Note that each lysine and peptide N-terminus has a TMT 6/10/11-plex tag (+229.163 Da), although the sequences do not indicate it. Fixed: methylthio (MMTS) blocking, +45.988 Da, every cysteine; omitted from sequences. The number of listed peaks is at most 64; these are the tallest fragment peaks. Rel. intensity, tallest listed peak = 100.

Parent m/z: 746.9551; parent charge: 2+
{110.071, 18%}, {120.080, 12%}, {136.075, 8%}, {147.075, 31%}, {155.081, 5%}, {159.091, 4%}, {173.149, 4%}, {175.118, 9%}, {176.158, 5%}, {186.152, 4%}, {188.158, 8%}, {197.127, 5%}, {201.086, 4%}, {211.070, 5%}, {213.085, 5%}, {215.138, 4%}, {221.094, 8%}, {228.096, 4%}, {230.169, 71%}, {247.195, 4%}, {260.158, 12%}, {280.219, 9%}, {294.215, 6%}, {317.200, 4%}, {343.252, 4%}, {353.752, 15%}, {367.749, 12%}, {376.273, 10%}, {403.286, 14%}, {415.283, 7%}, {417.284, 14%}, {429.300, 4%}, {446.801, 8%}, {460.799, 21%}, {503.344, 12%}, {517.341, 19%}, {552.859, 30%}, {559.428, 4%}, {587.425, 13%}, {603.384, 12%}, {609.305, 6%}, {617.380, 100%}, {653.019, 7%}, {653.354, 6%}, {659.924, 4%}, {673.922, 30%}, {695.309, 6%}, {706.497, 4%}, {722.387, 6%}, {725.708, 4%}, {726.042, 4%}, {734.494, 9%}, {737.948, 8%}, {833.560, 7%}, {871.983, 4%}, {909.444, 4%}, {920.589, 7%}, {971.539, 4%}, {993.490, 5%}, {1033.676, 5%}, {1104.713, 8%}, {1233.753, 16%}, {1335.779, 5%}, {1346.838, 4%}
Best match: KFVSLAELQ (99%)
Chemical formula: C64[13C]8H119N13[15N]2O18
Calculated monoisotopic mass: 1491.9067 Da
Precursor error: -7.4 ppm
Explained intensity: 58%
Cleavages seen: 8 of 8
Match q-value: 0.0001
Precursor neutral mass: 1491.896 Da
What each peak is: {"b7^2": 617.38, "whole tag": 230.17, "y1": 147.08, "b6^2": 552.86, "b8^2": 673.92, "b4^2": 460.80, "b5^2": 517.34, "b7": 1233.75, "b1": 587.43, "y2": 260.16, "imm F": 120.08, "b2": 734.49, "b6": 1104.71, "prec-H2O^2": 737.95, "b3": 833.56, "b4": 920.59, "b5": 1033.68, "a1": 559.43, "b8": 1346.84, "a2": 706.50, "AE internal": 201.09}

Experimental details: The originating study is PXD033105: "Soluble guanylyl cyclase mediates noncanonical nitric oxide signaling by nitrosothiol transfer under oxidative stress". The study covers Mus musculus and Rattus norvegicus. Enzyme used for proteolysis: trypsin. Note that the instrument was Q Exactive HF.